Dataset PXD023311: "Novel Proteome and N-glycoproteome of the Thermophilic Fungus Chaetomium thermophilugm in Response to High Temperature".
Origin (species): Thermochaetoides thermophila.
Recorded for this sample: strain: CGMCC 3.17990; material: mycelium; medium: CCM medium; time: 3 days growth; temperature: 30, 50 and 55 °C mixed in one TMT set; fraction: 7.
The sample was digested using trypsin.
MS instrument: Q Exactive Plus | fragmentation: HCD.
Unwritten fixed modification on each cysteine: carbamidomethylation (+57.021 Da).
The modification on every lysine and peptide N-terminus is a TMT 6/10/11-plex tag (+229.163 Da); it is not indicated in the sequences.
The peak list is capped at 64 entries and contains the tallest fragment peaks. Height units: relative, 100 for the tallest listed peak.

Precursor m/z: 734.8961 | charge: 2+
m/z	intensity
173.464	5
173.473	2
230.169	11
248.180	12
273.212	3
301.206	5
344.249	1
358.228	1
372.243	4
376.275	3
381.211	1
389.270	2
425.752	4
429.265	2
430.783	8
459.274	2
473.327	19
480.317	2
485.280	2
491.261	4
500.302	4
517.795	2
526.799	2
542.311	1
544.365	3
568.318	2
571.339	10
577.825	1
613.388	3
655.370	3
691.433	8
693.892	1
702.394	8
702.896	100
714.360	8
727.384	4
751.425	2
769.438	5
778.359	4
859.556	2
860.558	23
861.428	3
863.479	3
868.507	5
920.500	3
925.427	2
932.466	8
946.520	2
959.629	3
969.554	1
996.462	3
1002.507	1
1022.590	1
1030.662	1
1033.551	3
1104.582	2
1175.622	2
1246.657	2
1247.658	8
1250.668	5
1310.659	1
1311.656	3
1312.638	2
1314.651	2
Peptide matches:
- AASM(ox)GDFAPK: firm
Mods: oxidation on M4
Molecular formula: C59[13C]8H107N13[15N]2O19S
Cleavages seen: 8 of 9
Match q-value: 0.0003
Species: Chaetomium thermophilum
Observed mass: 1467.778 Da
Assignments:
cleaved tag	230.169
a1	273.212
b1	301.206
a2	344.249
b2	372.243
y1	376.275
b3	459.274
y2	473.327
b4-CH4SO	542.311
y3	544.365
y4	691.433
prec-CH4SO(2+)	702.896
b6-CH4SO	714.360
b6	778.359
b7-CH4SO	861.428
y6	863.479
b7	925.427
b8-CH4SO	932.466
y7-CH4SO	946.520
b8	996.462
y8-CH4SO	1033.551
y9-CH4SO	1104.582